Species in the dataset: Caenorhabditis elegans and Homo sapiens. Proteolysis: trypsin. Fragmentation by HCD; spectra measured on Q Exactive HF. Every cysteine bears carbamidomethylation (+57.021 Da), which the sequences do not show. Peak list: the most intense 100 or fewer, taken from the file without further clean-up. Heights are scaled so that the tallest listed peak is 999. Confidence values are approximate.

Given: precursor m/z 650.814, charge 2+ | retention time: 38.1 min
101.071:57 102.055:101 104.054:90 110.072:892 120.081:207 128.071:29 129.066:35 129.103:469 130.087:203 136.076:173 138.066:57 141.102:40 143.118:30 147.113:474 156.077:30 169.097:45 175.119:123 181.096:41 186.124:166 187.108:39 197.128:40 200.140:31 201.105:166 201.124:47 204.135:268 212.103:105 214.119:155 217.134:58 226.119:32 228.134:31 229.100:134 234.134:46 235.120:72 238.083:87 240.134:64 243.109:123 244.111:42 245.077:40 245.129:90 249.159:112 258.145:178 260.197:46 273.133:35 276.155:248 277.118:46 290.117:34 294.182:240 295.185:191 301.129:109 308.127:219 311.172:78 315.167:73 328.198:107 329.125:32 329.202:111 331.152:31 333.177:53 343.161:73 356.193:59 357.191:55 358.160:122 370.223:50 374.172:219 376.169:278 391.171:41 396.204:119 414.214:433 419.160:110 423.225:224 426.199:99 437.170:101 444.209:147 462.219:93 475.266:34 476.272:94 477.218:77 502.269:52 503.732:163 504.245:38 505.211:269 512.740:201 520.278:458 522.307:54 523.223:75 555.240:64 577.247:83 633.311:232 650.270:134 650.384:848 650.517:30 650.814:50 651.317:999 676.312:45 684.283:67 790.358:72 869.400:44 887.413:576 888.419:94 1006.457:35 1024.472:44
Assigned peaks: imm. E 102.055 | imm. H 110.072 | y1-H2O 129.103 | y1-NH3 130.087 | imm. Y 136.076 | y1 147.113 | y2-H2O 186.124 | y2-NH3 187.108 | y2 204.135 | a2 249.159 | int PNV 311.172 | y3-H2O 315.167 | y3 333.177 | b3-H2O 396.204 | b3 414.214 | int PNVD 426.199 | y8++ 444.209 | y4 462.219 | y9-H2O++ 503.732 | y9++ 512.740 | int PNVDE 555.240 | y5 577.247 | prec++ 650.814 | y6 676.312 | int PNVDEE 684.283 | y7 790.358 | y8-H2O 869.400 | y8 887.413 | y8 13C 888.419 | y9-H2O 1006.457 | y9 1024.472
Peptide call: IYHPNVDEEGK (very strong, 99%)
Mods: none
Molecular formula: C57H85N15O20
Calculated monoisotopic mass: 1299.6095 Da
Matched intensity: 39%
Observed mass: 1299.613 Da
Residues whose order the peaks leave open: I1-Y2